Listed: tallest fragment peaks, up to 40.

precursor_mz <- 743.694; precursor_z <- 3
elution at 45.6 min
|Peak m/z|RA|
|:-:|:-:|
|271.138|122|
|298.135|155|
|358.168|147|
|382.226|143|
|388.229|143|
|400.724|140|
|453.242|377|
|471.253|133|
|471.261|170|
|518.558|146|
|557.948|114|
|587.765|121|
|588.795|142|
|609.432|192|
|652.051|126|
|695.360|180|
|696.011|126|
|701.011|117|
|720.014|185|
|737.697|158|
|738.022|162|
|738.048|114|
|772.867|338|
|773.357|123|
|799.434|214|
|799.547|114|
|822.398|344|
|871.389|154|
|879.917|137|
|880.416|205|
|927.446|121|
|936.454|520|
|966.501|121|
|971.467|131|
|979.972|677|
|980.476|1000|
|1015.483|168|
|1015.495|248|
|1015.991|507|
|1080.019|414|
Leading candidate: AGAASLDVIQEVEY[+79.9663]VKEEAK
ID confidence: fairly confident
Modifications: phosphorylation on Y14
Formula: C94H154N23O37P
Matched intensity: 66%
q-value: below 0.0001
Protein: Probable ATP-dependent RNA helicase DDX41 (DDX41, Q9UJV9)
Organism: Homo sapiens
Order not shown by the fragments: I9-E11, V12-K20
Identified fragments: 587.765 y9 2+ | 772.867 y12 2+ | 822.398 y13 2+ | 879.917 y14 2+ | 936.454 y15 2+ | 979.972 y16 2+ | 1015.495 y17 2+ | 701.011 y18 3+ | 720.014 y19 3+ | 271.138 b4 | 358.168 b5 | 471.253 b6 | 871.389 y14-NH3 2+ | 927.446 y15-H2O 2+ | 971.467 y16-NH3 2+ | 453.242 b6-H2O | 737.697 precursor-H2O 3+ | 738.022 precursor-NH3 3+ | 880.416 y14 2+ iso1 | 980.476 y16 2+ iso1 | 1015.991 y17 2+ iso1

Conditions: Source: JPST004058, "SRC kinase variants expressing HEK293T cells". Material from Homo sapiens was analysed. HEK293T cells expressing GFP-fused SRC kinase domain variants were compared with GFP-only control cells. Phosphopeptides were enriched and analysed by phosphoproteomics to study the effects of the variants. Experimental condition: strain: HEK293T; material: cell lysate; extract: TiO2 phosphopeptide enrichment. Proteins were subjected to digestion with trypsin.